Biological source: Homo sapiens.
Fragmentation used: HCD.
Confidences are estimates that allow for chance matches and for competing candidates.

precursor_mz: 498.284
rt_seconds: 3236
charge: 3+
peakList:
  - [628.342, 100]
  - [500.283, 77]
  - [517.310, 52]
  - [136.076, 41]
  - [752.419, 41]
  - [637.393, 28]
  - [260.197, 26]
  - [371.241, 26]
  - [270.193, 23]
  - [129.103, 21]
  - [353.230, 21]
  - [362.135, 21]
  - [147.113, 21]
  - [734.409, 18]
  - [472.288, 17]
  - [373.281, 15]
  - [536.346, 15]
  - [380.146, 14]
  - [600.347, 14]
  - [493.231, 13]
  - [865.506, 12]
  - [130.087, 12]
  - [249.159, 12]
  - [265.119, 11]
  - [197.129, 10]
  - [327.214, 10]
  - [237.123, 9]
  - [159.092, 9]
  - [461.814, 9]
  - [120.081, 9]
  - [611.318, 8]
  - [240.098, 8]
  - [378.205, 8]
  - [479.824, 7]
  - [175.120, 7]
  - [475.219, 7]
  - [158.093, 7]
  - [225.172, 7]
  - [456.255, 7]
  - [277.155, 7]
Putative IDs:
* RLTEQLDTYILK - almost certain
Modifications: none
Molecular formula: C67H113N17O21
Explained intensity: 81%
Protein match: Kelch-like protein 22 (KLHL22, Q53GT1)
Residues whose order the peaks leave open: R1-L2
Assignments: 129.103 is y1-18; 130.087 is y1-17; 136.076 is imm Y; 147.113 is y1; 237.123 is int TY-28; 249.159 is int YI-28; 260.197 is y2; 265.119 is int TY; 270.193 is b2; 277.155 is int YI; 353.230 is b3-18; 362.135 is int DTY-18; 371.241 is b3; 373.281 is y3; 378.205 is int TYI; 380.146 is int DTY; 472.288 is a4; 493.231 is int LDTY; 500.283 is b4; 536.346 is y4; 600.347 is a5; 611.318 is b5-17; 628.342 is b5; 637.393 is y5; 734.409 is y6-18; 752.419 is y6; 865.506 is y7